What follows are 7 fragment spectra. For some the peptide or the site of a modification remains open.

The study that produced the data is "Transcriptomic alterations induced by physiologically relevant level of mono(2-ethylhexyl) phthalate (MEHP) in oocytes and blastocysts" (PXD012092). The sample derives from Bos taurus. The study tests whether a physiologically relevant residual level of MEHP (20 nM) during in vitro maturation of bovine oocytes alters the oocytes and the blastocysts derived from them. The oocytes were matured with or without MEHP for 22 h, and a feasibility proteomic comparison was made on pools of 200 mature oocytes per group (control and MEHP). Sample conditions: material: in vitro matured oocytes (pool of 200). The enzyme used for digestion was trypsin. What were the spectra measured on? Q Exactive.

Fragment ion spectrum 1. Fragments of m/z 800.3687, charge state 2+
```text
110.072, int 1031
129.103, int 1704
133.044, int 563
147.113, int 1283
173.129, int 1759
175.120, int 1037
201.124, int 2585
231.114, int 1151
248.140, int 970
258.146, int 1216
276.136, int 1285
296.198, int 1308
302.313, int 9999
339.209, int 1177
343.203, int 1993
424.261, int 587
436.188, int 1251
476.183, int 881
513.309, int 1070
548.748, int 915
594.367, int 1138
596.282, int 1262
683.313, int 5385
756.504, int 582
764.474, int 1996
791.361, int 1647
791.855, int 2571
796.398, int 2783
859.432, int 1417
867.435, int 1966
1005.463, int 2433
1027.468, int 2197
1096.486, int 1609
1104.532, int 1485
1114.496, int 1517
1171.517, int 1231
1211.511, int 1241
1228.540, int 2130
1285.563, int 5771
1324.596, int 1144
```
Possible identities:
1. QFLDFGRDNAC[Carbamidomethyl]EK 0.99
Share of listed intensity explained: 22%; Order not fixed by the main ion series: Q1-F2, F5-A10, C11-E12
Fragment assignments:
```text
110.072, int 1031 (none)
129.103, int 1704 (y(1)-18)
133.044, int 563 (imm(C(cam)))
147.113, int 1283 (y(1))
173.129, int 1759 (none)
175.120, int 1037 (none)
201.124, int 2585 (none)
231.114, int 1151 (none)
248.140, int 970 (a(2))
258.146, int 1216 (y(2)-18)
276.136, int 1285 (b(2))
296.198, int 1308 (none)
302.313, int 9999 (none)
339.209, int 1177 (none)
343.203, int 1993 (none)
424.261, int 587 (none)
436.188, int 1251 (y(3))
476.183, int 881 (none)
513.309, int 1070 (none)
548.748, int 915 (y(9)^2)
594.367, int 1138 (none)
596.282, int 1262 (none)
683.313, int 5385 (none)
756.504, int 582 (none)
764.474, int 1996 (none)
791.361, int 1647 (parent-18^2)
791.855, int 2571 (parent-17^2)
796.398, int 2783 (none)
859.432, int 1417 (none)
867.435, int 1966 (none)
1005.463, int 2433 (none)
1027.468, int 2197 (none)
1096.486, int 1609 (y(9))
1104.532, int 1485 (none)
1114.496, int 1517 (none)
1171.517, int 1231 (none)
1211.511, int 1241 (y(10))
1228.540, int 2130 (none)
1285.563, int 5771 (none)
1324.596, int 1144 (none)
```

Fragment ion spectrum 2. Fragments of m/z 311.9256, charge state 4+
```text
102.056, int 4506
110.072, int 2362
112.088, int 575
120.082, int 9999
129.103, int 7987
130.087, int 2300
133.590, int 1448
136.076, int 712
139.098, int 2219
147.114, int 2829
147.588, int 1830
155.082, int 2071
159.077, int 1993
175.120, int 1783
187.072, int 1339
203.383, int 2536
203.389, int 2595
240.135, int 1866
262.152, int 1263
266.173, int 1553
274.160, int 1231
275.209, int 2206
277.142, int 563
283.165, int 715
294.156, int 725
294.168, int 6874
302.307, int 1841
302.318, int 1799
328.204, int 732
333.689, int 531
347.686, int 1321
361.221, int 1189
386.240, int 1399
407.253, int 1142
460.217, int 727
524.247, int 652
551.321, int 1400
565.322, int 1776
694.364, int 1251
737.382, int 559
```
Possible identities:
1. RHLTGEFEKK 0.99
Share of listed intensity explained: 70%; Order not fixed by the main ion series: R1-H2, F7-E8
Fragment assignments:
```text
102.056, int 4506 (imm(E))
110.072, int 2362 (imm(H))
112.088, int 575 (imm(R-17))
120.082, int 9999 (imm(F))
129.103, int 7987 (y(1)-18)
130.087, int 2300 (y(1)-17)
133.590, int 1448 (none)
136.076, int 712 (none)
139.098, int 2219 (none)
147.114, int 2829 (y(1))
147.588, int 1830 (b(2)^2)
155.082, int 2071 (none)
159.077, int 1993 (TG internal)
175.120, int 1783 (none)
187.072, int 1339 (GE internal)
203.383, int 2536 (none)
203.389, int 2595 (none)
240.135, int 1866 (none)
262.152, int 1263 (none)
266.173, int 1553 (a(2))
274.160, int 1231 (b(5)-18^2)
275.209, int 2206 (y(2))
277.142, int 563 (b(2)-17)
283.165, int 715 (b(5)^2)
294.156, int 725 (none)
294.168, int 6874 (b(2))
302.307, int 1841 (none)
302.318, int 1799 (none)
328.204, int 732 (none)
333.689, int 531 (none)
347.686, int 1321 (b(6)^2)
361.221, int 1189 (none)
386.240, int 1399 (y(3)-18)
407.253, int 1142 (b(3))
460.217, int 727 (none)
524.247, int 652 (none)
551.321, int 1400 (y(4))
565.322, int 1776 (b(5))
694.364, int 1251 (b(6))
737.382, int 559 (y(6))
```

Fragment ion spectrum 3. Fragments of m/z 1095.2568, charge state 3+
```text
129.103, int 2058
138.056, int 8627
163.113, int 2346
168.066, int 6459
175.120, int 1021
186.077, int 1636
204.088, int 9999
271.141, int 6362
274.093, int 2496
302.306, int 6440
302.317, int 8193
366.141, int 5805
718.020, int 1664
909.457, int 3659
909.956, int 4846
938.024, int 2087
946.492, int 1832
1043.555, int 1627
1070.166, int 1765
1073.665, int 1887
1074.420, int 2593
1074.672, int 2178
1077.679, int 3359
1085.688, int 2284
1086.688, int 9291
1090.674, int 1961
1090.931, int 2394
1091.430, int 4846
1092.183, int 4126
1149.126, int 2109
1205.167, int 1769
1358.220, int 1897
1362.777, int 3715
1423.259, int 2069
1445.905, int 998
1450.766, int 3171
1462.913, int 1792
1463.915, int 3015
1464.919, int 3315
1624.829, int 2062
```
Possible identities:
1. GVNIGGAGSYIYEKPSAEKPQVTGPIEVPVAR 0.60
Fragment assignments:
```text
129.103, int 2058 (a(2))
138.056, int 8627 (none)
163.113, int 2346 (none)
168.066, int 6459 (none)
175.120, int 1021 (y(1))
186.077, int 1636 (none)
204.088, int 9999 (none)
271.141, int 6362 (b(3))
274.093, int 2496 (none)
302.306, int 6440 (none)
302.317, int 8193 (none)
366.141, int 5805 (none)
718.020, int 1664 (none)
909.457, int 3659 (none)
909.956, int 4846 (none)
938.024, int 2087 (y(18)^2)
946.492, int 1832 (none)
1043.555, int 1627 (none)
1070.166, int 1765 (none)
1073.665, int 1887 (none)
1074.420, int 2593 (none)
1074.672, int 2178 (none)
1077.679, int 3359 (none)
1085.688, int 2284 (none)
1086.688, int 9291 (none)
1090.674, int 1961 (none)
1090.931, int 2394 (none)
1091.430, int 4846 (none)
1092.183, int 4126 (none)
1149.126, int 2109 (none)
1205.167, int 1769 (none)
1358.220, int 1897 (y(25)^2)
1362.777, int 3715 (y(13))
1423.259, int 2069 (none)
1445.905, int 998 (none)
1450.766, int 3171 (y(28)^2)
1462.913, int 1792 (none)
1463.915, int 3015 (none)
1464.919, int 3315 (none)
1624.829, int 2062 (none)
```

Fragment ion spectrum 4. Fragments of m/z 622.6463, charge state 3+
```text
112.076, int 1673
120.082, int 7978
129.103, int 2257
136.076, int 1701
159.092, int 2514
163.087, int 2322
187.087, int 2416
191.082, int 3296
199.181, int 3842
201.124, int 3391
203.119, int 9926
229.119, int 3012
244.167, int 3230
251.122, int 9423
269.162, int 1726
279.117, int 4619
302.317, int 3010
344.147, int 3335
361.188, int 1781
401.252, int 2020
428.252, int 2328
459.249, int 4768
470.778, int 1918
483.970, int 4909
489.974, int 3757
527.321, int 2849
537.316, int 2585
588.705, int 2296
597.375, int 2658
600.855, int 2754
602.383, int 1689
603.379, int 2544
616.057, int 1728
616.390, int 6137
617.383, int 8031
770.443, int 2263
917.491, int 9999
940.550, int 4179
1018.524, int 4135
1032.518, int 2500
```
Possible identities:
1. FMVDIDLDPGC[Carbamidomethyl]TLNKK 0.90
Share of listed intensity explained: 30%; Order not fixed by the main ion series: F1-M2, V3-L7, P9-K16
Fragment assignments:
```text
112.076, int 1673 (none)
120.082, int 7978 (imm(F))
129.103, int 2257 (y(1)-18)
136.076, int 1701 (none)
159.092, int 2514 (none)
163.087, int 2322 (none)
187.087, int 2416 (none)
191.082, int 3296 (none)
199.181, int 3842 (none)
201.124, int 3391 (none)
203.119, int 9926 (none)
229.119, int 3012 (none)
244.167, int 3230 (none)
251.122, int 9423 (a(2))
269.162, int 1726 (none)
279.117, int 4619 (b(2))
302.317, int 3010 (none)
344.147, int 3335 (DID internal)
361.188, int 1781 (none)
401.252, int 2020 (none)
428.252, int 2328 (none)
459.249, int 4768 (y(8)^2)
470.778, int 1918 (none)
483.970, int 4909 (none)
489.974, int 3757 (none)
527.321, int 2849 (none)
537.316, int 2585 (none)
588.705, int 2296 (none)
597.375, int 2658 (none)
600.855, int 2754 (none)
602.383, int 1689 (none)
603.379, int 2544 (none)
616.057, int 1728 (none)
616.390, int 6137 (none)
617.383, int 8031 (none)
770.443, int 2263 (none)
917.491, int 9999 (y(8))
940.550, int 4179 (none)
1018.524, int 4135 (none)
1032.518, int 2500 (y(9))
```

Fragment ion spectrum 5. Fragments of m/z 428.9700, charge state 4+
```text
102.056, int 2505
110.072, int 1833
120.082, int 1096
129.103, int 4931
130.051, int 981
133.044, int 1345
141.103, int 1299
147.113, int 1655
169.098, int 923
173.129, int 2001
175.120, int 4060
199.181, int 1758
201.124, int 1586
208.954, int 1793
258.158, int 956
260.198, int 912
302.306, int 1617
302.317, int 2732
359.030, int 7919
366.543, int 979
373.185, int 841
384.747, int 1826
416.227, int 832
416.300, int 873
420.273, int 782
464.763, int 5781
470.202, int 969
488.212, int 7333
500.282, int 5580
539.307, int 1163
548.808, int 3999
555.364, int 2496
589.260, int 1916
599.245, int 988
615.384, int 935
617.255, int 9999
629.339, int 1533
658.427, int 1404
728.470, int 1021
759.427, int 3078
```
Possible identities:
1. TRDDEPAC[Carbamidomethyl]GRPLGIR 0.99
Share of listed intensity explained: 55%; Order not fixed by the main ion series: T1-R2, G9-R10, P11-I14
Fragment assignments:
```text
102.056, int 2505 (imm(E))
110.072, int 1833 (none)
120.082, int 1096 (none)
129.103, int 4931 (none)
130.051, int 981 (none)
133.044, int 1345 (imm(C(cam)))
141.103, int 1299 (PA-28 internal)
147.113, int 1655 (none)
169.098, int 923 (PA internal)
173.129, int 2001 (none)
175.120, int 4060 (y(1))
199.181, int 1758 (none)
201.124, int 1586 (none)
208.954, int 1793 (none)
258.158, int 956 (b(2))
260.198, int 912 (none)
302.306, int 1617 (none)
302.317, int 2732 (none)
359.030, int 7919 (none)
366.543, int 979 (none)
373.185, int 841 (b(3))
384.747, int 1826 (y(7)^2)
416.227, int 832 (none)
416.300, int 873 (none)
420.273, int 782 (none)
464.763, int 5781 (y(8)^2)
470.202, int 969 (b(4)-18)
488.212, int 7333 (b(4))
500.282, int 5580 (y(9)^2)
539.307, int 1163 (none)
548.808, int 3999 (y(10)^2)
555.364, int 2496 (y(5))
589.260, int 1916 (a(5))
599.245, int 988 (b(5)-18)
615.384, int 935 (none)
617.255, int 9999 (b(5))
629.339, int 1533 (none)
658.427, int 1404 (none)
728.470, int 1021 (none)
759.427, int 3078 (none)
```

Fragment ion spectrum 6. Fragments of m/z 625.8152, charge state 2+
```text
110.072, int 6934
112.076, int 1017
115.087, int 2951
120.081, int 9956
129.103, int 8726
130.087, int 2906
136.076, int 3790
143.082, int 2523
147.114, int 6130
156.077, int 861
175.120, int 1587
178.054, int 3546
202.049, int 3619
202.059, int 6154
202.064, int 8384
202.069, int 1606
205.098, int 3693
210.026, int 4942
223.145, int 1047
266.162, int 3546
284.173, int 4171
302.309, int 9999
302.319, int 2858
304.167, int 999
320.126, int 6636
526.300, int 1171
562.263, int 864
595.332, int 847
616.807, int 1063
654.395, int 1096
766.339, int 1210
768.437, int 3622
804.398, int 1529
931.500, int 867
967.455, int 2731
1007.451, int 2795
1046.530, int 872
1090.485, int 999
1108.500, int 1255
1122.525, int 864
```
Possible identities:
1. FGDYNKELHK 0.99
Share of listed intensity explained: 52%; Order not fixed by the main ion series: F1-G2, E7-L8
Fragment assignments:
```text
110.072, int 6934 (imm(H))
112.076, int 1017 (none)
115.087, int 2951 (none)
120.081, int 9956 (imm(F))
129.103, int 8726 (y(1)-18)
130.087, int 2906 (y(1)-17)
136.076, int 3790 (imm(Y))
143.082, int 2523 (none)
147.114, int 6130 (y(1))
156.077, int 861 (none)
175.120, int 1587 (none)
178.054, int 3546 (none)
202.049, int 3619 (none)
202.059, int 6154 (none)
202.064, int 8384 (none)
202.069, int 1606 (none)
205.098, int 3693 (b(2))
210.026, int 4942 (none)
223.145, int 1047 (none)
266.162, int 3546 (y(2)-18)
284.173, int 4171 (y(2))
302.309, int 9999 (none)
302.319, int 2858 (none)
304.167, int 999 (none)
320.126, int 6636 (b(3))
526.300, int 1171 (y(4))
562.263, int 864 (none)
595.332, int 847 (none)
616.807, int 1063 (parent-18^2)
654.395, int 1096 (y(5))
766.339, int 1210 (none)
768.437, int 3622 (y(6))
804.398, int 1529 (none)
931.500, int 867 (y(7))
967.455, int 2731 (b(8))
1007.451, int 2795 (none)
1046.530, int 872 (y(8))
1090.485, int 999 (none)
1108.500, int 1255 (none)
1122.525, int 864 (none)
```

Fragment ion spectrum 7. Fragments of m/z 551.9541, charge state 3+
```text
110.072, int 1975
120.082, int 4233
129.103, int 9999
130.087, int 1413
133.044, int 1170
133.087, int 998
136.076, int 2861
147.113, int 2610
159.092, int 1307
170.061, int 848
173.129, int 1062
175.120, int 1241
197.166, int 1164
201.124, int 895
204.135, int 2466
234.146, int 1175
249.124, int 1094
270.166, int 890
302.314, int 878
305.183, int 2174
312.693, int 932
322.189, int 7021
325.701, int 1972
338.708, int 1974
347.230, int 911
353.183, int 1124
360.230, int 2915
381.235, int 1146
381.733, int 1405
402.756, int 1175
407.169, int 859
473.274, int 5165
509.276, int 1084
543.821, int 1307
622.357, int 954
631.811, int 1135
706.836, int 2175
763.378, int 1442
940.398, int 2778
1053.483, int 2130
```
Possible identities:
1. KLWGDRYFDPATGK 0.90
Share of listed intensity explained: 46%; Order not fixed by the main ion series: W3-D9, P10-A11
Fragment assignments:
```text
110.072, int 1975 (none)
120.082, int 4233 (imm(F))
129.103, int 9999 (y(1)-18)
130.087, int 1413 (y(1)-17)
133.044, int 1170 (none)
133.087, int 998 (none)
136.076, int 2861 (imm(Y))
147.113, int 2610 (y(1))
159.092, int 1307 (imm(W))
170.061, int 848 (none)
173.129, int 1062 (none)
175.120, int 1241 (none)
197.166, int 1164 (none)
201.124, int 895 (none)
204.135, int 2466 (y(2))
234.146, int 1175 (b(4)-18^2)
249.124, int 1094 (none)
270.166, int 890 (none)
302.314, int 878 (none)
305.183, int 2174 (y(3))
312.693, int 932 (none)
322.189, int 7021 (none)
325.701, int 1972 (none)
338.708, int 1974 (none)
347.230, int 911 (none)
353.183, int 1124 (none)
360.230, int 2915 (none)
381.235, int 1146 (none)
381.733, int 1405 (none)
402.756, int 1175 (none)
407.169, int 859 (none)
473.274, int 5165 (y(5))
509.276, int 1084 (none)
543.821, int 1307 (none)
622.357, int 954 (none)
631.811, int 1135 (none)
706.836, int 2175 (y(12)^2)
763.378, int 1442 (y(13)^2)
940.398, int 2778 (none)
1053.483, int 2130 (none)
```